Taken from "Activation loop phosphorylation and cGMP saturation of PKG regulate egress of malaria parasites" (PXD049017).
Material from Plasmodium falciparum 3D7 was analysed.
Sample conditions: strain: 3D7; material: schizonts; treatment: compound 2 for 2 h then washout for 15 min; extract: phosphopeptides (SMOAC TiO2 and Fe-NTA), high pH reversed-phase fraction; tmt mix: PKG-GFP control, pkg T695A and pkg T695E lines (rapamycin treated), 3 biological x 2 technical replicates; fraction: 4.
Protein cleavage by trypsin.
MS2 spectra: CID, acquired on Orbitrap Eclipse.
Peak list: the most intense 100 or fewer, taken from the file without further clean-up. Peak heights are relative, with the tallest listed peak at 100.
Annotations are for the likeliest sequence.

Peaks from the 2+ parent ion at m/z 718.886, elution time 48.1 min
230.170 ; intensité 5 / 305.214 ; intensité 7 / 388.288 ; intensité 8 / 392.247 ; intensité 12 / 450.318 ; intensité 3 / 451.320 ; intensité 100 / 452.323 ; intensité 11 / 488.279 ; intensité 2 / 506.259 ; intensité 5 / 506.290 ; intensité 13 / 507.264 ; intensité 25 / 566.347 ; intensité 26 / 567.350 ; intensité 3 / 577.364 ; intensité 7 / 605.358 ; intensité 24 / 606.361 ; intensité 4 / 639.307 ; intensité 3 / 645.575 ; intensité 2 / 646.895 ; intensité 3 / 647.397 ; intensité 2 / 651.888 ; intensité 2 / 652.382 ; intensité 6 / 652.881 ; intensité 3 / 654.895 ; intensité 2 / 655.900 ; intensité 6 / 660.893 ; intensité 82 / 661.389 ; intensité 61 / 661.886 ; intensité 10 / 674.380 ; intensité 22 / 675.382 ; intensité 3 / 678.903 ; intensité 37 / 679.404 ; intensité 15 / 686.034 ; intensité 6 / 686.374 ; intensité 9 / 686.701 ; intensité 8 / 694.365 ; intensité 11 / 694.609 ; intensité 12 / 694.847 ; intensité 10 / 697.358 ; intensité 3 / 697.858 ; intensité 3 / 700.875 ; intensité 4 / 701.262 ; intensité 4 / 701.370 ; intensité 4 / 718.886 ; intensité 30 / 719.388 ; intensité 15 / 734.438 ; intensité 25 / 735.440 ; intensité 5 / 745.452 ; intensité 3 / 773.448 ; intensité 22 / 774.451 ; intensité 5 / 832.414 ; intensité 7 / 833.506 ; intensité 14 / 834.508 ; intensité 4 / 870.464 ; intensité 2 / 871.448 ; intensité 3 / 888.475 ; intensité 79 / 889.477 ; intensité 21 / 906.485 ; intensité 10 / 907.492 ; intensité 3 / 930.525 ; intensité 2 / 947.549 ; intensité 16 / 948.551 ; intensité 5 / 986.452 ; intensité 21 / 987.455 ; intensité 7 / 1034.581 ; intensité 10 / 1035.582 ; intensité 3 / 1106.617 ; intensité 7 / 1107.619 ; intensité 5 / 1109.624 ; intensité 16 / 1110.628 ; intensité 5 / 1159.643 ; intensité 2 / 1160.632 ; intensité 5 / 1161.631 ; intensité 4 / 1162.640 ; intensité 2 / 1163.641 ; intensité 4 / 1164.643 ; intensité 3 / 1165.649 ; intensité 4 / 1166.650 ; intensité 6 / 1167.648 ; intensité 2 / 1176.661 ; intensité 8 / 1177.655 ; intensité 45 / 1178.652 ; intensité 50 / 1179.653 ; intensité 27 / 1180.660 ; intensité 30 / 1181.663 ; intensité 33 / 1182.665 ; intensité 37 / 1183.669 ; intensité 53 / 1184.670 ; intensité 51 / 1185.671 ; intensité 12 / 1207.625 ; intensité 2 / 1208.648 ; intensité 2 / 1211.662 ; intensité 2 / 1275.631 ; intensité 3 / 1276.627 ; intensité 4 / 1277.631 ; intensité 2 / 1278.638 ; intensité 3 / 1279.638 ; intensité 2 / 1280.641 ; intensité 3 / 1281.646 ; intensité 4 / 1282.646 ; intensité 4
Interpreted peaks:
305.214: tag ion
392.247: b1
451.320: y1
452.323: y1 isotope
488.279: b2-H2O
506.290: b2
566.347: y2
567.350: y2 isotope
577.364: a3
605.358: b3
606.361: b3 isotope
674.380: b4-H3PO4
675.382: b4-H3PO4 isotope
718.886: p++
719.388: p++ isotope
734.438: y4-H3PO4
735.440: y4-H3PO4 isotope
773.448: b5-H3PO4
774.451: b5-H3PO4 isotope
832.414: y4
833.506: y5-H3PO4
834.508: y5-H3PO4 isotope
888.475: b6-H3PO4
889.477: b6-H3PO4 isotope
947.549: y6-H3PO4
948.551: y6-H3PO4 isotope
986.452: b6
987.455: b6 isotope
Potential peptides:
1. [+304.2071]-SNVS[+79.9663]VDK[+304.2071] | 99%
Share of listed intensity explained: 38% | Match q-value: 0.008 | Protein match: Actin-related protein, putative (PF3D7_0719300, Q8IBQ9) | Residues the ladder does not order: S4-V5